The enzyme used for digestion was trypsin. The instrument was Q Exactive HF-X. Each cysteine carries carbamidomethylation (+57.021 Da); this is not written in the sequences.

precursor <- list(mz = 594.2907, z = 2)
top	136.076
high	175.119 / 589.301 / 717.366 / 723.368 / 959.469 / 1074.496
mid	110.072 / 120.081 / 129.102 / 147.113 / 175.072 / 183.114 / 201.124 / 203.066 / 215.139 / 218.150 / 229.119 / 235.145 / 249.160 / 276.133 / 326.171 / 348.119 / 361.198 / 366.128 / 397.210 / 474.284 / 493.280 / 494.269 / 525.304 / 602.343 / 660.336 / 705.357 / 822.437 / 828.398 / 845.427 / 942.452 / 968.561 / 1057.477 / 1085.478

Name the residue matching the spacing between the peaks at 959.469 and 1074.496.
The gap amounts to 115.027; the matching residue is aspartate (D) at residue mass 115.027.

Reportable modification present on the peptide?
Nope.

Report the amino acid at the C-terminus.
Arginine, symbol R.

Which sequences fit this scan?
IDNQDQLWR
Reliability: secure
Alternative assignments: nothing close

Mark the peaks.
y(1) = 175.119 | y(2) = 361.198 | y(3) = 474.284 | y(4) = 602.343 | y(5) = 717.366 | y(6) = 845.427 | y(7) = 959.469 | y(8) = 1074.496 | b(2) = 229.119 | y(6)-17 = 828.398 | y(7)-17 = 942.452 | y(8)-17 = 1057.477 | a(2) = 201.124

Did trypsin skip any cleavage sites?
None were missed.

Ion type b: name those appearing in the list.
b2.

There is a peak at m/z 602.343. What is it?
m/z 602.343 is identified as y(4), representing the last 4 residues (QLWR), charge 1+.